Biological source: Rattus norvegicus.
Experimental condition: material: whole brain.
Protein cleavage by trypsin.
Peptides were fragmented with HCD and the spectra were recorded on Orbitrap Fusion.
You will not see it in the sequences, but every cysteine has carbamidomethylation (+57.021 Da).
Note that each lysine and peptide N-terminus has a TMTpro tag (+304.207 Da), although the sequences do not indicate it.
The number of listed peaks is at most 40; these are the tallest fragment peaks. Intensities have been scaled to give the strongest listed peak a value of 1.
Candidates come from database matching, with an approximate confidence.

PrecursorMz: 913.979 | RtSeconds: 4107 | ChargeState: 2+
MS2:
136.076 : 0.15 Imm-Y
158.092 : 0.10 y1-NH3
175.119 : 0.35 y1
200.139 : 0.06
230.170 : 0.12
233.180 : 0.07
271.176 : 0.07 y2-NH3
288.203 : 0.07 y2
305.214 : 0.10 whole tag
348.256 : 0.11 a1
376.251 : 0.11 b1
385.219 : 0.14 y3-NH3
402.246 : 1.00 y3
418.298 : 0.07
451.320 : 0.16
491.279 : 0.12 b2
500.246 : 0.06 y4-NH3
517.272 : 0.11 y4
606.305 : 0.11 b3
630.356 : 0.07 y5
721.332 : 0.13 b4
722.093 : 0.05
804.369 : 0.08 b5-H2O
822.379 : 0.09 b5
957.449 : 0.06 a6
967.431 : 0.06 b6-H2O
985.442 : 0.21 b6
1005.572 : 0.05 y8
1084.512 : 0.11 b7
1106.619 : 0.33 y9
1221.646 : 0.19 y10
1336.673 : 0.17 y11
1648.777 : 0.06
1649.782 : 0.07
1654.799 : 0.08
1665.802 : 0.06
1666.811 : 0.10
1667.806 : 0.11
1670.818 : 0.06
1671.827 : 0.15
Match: ADDDTYVILDNLR
Certainty: 0.99
Calculated monoisotopic mass: 1825.9382 Da; Share of listed intensity explained: 77%; Species: Rattus norvegicus; Observed mass: 1825.943 Da; Residues whose order the peaks leave open: none